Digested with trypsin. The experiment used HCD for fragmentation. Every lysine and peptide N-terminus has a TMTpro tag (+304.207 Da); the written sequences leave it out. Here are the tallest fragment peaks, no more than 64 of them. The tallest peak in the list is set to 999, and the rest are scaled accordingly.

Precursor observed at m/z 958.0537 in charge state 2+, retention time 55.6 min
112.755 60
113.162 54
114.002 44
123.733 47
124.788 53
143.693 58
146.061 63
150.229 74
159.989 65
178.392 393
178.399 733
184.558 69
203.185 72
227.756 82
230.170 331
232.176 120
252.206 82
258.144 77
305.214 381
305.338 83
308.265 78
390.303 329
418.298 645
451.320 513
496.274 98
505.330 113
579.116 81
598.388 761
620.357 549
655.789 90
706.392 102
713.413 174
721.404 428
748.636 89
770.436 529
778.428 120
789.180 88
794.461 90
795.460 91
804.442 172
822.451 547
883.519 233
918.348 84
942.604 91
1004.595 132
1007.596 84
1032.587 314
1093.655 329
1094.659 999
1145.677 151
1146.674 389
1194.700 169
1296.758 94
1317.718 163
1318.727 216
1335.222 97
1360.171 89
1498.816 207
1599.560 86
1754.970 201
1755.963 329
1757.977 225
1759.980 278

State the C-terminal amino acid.
Lysine (K)

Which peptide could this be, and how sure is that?
1. ISDTTPLIGDFK, 99%

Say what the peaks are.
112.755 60 unassigned
113.162 54 unassigned
114.002 44 unassigned
123.733 47 unassigned
124.788 53 unassigned
143.693 58 unassigned
146.061 63 unassigned
150.229 74 unassigned
159.989 65 unassigned
178.392 393 unassigned
178.399 733 unassigned
184.558 69 unassigned
203.185 72 unassigned
227.756 82 unassigned
230.170 331 unassigned
232.176 120 unassigned
252.206 82 unassigned
258.144 77 unassigned
305.214 381 tag ion
305.338 83 unassigned
308.265 78 unassigned
390.303 329 a1
418.298 645 b1
451.320 513 y1
496.274 98 int. PLIGD
505.330 113 b2
579.116 81 unassigned
598.388 761 y2
620.357 549 b3
655.789 90 unassigned
706.392 102 unassigned
713.413 174 y3
721.404 428 b4
748.636 89 unassigned
770.436 529 y4
778.428 120 unassigned
789.180 88 unassigned
794.461 90 a5
795.460 91 a5 iso1
804.442 172 b5-H2O
822.451 547 b5
883.519 233 y5
918.348 84 unassigned
942.604 91 unassigned
1004.595 132 a7
1007.596 84 unassigned
1032.587 314 b7
1093.655 329 y7
1094.659 999 unassigned
1145.677 151 b8
1146.674 389 unassigned
1194.700 169 y8
1296.758 94 unassigned
1317.718 163 b10
1318.727 216 b10 iso1
1335.222 97 unassigned
1360.171 89 unassigned
1498.816 207 unassigned
1599.560 86 unassigned
1754.970 201 unassigned
1755.963 329 unassigned
1757.977 225 unassigned
1759.980 278 unassigned

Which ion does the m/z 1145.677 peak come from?
The signal at m/z 1145.677 is annotated b8: the first 8 residues (ISDTTPLI), charge 1+.

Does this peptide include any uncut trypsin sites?
None present.

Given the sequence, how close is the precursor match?
The calculated m/z comes out at 958.0552, for an error of -1.6 ppm.